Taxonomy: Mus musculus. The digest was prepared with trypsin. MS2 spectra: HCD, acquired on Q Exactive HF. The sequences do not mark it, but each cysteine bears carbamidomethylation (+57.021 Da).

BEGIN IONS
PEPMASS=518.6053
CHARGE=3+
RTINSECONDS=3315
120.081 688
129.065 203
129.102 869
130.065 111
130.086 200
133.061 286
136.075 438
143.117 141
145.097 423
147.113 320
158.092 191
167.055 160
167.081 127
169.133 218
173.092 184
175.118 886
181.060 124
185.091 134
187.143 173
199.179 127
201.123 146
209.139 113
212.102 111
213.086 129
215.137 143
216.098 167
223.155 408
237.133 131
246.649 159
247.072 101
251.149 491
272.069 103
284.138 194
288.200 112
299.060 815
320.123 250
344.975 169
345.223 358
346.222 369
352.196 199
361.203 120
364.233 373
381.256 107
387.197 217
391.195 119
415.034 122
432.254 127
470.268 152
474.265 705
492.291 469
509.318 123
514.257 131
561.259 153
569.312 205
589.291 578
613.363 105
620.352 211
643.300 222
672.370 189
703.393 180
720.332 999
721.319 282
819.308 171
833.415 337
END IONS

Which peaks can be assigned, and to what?
y(1) +R at 175.118; y(2) +L at 288.200; y(3) +G at 345.223; y(4) +E at 474.265; y(5) +D at 589.291; y(6) +M at 720.332; y(7) +L at 833.415; b(2) +HI at 251.149; b(3) +L at 364.233; b(4) +Q at 492.291; b(4)++ at 246.649; b(5) +Q at 620.352; b(6)++ +T at 361.203; y(1)-NH3 at 158.092; b(3)-H2O at 346.222; b(6)-H2O++ at 352.196; a(2) at 223.155; int(TL-CO) at 187.143; int(TL) at 215.137; int(MD) at 247.072

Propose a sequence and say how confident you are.
- HILQQTLMDEGLR | 99%

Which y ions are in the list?
y1, y2, y3, y4, y5, y6 and y7.

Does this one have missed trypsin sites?
No missed cleavages.

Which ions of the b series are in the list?
b2, b3, b4, b5 and b6.